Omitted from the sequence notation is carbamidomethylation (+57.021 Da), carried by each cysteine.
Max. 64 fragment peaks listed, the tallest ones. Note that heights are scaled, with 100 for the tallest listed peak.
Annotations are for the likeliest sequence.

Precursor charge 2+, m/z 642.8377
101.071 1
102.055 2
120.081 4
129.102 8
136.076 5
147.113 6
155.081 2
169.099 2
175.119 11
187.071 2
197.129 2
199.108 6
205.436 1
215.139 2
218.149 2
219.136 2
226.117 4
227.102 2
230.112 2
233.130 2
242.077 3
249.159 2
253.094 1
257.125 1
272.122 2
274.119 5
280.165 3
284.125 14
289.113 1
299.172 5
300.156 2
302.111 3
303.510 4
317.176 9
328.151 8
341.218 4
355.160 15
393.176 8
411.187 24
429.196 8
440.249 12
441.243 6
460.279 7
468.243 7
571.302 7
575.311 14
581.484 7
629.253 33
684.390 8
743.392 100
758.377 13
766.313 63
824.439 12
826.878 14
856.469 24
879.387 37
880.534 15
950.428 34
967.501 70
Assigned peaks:
  147.113 y1
  460.279 y4
  575.311 y5
  743.392 y7
  856.469 y8
  199.108 b2
  328.151 b3
  429.196 b4
  129.102 y1-H2O
  411.187 b4-H2O
  300.156 a3
  284.125 int. PAD
  355.160 int. PADA
  468.243 int. PADAL
  102.055 immonium E
Hits:
- [Formyl]-VAETLPADALEK (high, 90%)
PTMs: formylation on the N-terminus
Precursor mass error: -0.0 ppm
Matched intensity: 36%
Cleavages seen: 7 of 11
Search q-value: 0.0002
Protein: NAD(P)H dehydrogenase (quinone) (CHLRE_10g456000v5, A8I0H0)
Residues: 116-127
Residues whose order the peaks leave open: V1-A2, P6-A7, A9-E11

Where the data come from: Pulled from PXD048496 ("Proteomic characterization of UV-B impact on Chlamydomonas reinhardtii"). Species of origin: Chlamydomonas reinhardtii. Sample conditions: material: cells, membrane-enriched pellet; treatment: control (UV-B blocked); time: 16 h; medium: High Salt Medium. Enzyme used for proteolysis: trypsin. Recorded on Q Exactive HF.